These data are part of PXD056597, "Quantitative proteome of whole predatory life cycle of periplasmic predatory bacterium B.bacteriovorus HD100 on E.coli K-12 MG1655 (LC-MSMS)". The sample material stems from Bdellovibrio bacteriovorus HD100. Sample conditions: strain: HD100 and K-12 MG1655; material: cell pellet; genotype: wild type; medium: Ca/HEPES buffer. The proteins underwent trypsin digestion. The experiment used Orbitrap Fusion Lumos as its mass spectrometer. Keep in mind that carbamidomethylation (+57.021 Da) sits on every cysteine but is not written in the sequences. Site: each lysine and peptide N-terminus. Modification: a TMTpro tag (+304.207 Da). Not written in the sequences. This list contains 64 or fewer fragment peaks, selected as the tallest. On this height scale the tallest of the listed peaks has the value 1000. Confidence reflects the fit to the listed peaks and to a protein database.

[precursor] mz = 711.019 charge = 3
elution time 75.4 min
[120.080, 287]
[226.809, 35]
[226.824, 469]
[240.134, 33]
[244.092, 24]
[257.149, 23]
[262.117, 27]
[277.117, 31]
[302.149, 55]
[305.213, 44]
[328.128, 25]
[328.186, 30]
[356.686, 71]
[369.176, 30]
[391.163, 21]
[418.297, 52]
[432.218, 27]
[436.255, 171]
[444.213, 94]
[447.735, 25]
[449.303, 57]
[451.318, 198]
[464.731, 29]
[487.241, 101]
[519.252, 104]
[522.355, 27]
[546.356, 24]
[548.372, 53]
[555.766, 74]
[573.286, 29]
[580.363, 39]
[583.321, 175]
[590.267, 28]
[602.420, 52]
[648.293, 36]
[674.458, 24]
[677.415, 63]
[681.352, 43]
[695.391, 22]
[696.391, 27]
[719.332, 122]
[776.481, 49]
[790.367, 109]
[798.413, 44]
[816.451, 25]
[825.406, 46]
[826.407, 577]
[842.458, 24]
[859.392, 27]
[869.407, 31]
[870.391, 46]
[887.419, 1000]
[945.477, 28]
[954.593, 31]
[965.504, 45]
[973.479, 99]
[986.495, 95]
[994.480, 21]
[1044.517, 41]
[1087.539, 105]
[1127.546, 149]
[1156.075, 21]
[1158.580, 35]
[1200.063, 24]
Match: MFENFATVPAAESQER
Confidence: very strong, 99%
Mods: only the fixed ones
Calculated monoisotopic mass: 2130.0376 Da
Share of listed intensity explained: 64%
Bonds covered: 12 of 15
Protein's organism: Bdellovibrio bacteriovorus
Ions assigned: y3 +QER = 432.218, y4 +S = 519.252, y5 +E = 648.293, y6 +A = 719.332, y7 +A = 790.367, y8 +P = 887.419, y8(2+) = 444.213, y9 +V = 986.495, y10 +T = 1087.539, y11 +A = 1158.580, b1 +M = 436.255, b2 +F = 583.321, b4 +EN = 826.407, b5 +F = 973.479, b6 +A = 1044.517, y8-H2O = 869.407, y8-NH3 = 870.391, b7-H2O = 1127.546, a4 = 798.413, a5 = 945.477, internal-PAA = 240.134, internal-EN = 244.092, internal-NF = 262.117, internal-FE = 277.117, internal-PAAE = 369.176, internal-FEN = 391.163, immonium F = 120.080, intact tag = 305.213